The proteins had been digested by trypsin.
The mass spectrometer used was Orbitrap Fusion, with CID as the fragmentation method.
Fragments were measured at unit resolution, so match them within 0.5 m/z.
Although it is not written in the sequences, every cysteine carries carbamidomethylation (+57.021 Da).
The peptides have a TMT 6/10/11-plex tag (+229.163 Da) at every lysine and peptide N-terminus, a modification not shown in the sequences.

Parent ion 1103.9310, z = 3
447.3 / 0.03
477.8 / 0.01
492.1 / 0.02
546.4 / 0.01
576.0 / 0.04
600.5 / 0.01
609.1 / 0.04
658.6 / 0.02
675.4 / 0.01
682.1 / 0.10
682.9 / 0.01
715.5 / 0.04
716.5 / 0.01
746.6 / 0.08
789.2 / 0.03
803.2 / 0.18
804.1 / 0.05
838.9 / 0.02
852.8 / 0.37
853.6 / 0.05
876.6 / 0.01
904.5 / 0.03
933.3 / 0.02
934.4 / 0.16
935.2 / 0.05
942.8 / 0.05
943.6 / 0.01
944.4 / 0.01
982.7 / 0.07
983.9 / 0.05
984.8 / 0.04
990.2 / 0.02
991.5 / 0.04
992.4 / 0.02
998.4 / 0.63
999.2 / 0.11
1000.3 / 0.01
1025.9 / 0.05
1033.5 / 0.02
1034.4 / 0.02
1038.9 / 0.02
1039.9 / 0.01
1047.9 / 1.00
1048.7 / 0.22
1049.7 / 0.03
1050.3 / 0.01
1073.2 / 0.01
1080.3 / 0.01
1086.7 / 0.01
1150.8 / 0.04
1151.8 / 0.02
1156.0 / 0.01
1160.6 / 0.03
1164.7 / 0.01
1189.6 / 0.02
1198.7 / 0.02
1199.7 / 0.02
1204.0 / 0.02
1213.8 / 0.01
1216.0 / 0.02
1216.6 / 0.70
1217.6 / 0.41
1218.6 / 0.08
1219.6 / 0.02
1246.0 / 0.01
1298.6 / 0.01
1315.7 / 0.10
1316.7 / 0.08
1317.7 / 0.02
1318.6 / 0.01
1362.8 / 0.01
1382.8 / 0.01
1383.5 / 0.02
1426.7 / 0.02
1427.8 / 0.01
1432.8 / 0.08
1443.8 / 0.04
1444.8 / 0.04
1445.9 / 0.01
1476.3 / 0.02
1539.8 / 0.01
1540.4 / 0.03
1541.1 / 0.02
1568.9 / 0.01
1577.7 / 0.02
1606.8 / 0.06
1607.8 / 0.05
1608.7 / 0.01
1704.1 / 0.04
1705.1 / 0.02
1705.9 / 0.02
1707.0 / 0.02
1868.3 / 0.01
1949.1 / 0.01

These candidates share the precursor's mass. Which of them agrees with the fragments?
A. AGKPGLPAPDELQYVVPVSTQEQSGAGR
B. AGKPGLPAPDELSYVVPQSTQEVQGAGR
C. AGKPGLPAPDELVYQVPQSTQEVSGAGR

Answer: C

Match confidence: confident
Fragment annotation:
  447.3 y5
  492.1 b6(2+)
  576.0 b8(2+)
  658.6 y13(2+)
  682.1 b10(2+)
  715.5 b3
  716.5 b3 13C
  746.6 b11(2+)
  803.2 b12(2+)
  852.8 b13(2+)
  904.5 y9
  934.4 b14(2+)
  982.7 b6
  983.9 b6 13C
  991.5 y10
  992.4 y10 13C
  998.4 b15(2+)
  1047.9 b16(2+)
  1150.8 b8
  1151.8 b8 13C
  1160.6 b18(2+)
  1216.6 y12
  1217.6 y12 13C
  1315.7 y13
  1316.7 y13 13C
  1426.7 y14-17
  1427.8 y14-17 13C
  1443.8 y14
  1444.8 y14 13C
  1606.8 y15
  1607.8 y15 13C
  1704.1 b13
  1705.1 b13 13C